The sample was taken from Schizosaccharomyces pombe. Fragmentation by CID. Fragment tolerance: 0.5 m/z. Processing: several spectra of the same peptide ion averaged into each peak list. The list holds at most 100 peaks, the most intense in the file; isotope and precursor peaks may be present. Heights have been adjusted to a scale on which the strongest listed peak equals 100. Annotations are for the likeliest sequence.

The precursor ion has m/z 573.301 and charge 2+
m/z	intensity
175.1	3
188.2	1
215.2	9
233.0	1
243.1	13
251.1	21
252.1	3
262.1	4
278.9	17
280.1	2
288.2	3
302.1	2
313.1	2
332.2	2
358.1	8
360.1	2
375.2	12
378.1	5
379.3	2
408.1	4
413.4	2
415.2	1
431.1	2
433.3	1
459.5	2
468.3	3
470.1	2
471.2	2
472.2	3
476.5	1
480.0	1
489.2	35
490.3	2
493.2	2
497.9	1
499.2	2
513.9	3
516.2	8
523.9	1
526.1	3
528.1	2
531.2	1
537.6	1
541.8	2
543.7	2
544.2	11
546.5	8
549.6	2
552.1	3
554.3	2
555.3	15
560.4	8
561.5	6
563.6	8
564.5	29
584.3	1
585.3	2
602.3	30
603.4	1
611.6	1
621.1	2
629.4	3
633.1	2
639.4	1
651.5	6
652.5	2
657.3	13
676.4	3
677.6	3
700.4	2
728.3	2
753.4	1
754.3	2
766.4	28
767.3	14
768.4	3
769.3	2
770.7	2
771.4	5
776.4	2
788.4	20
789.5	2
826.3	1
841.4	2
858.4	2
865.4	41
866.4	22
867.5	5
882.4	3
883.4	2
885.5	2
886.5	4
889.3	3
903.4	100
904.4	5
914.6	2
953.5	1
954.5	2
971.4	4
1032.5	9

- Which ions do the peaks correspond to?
  903.4 y7, 489.2 y4, 602.3 y5, 564.5 precursor-H2O(2+), 788.4 y6, 243.1 b2, 657.3 b5, 375.2 y3, 544.2 b4, 215.2 a2, 1032.5 y8, 358.1 b3, 516.2 a4, 904.4 y7 13C, 886.5 y7-NH3, 971.4 b8, 288.2 y2, 175.1 y1, 472.2 y4-NH3, 526.1 b4-H2O, 754.3 b6-NH3, 858.4 b7, 885.5 y7-H2O, 789.5 y6 13C, 490.3 y4 13C, 603.4 y5 13C

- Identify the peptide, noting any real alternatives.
  IEDWLNSIR [0.99]

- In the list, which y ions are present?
  y1, y2, y3, y4, y5, y6, y7 and y8.

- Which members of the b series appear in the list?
  b2, b3, b4, b5, b7 and b8.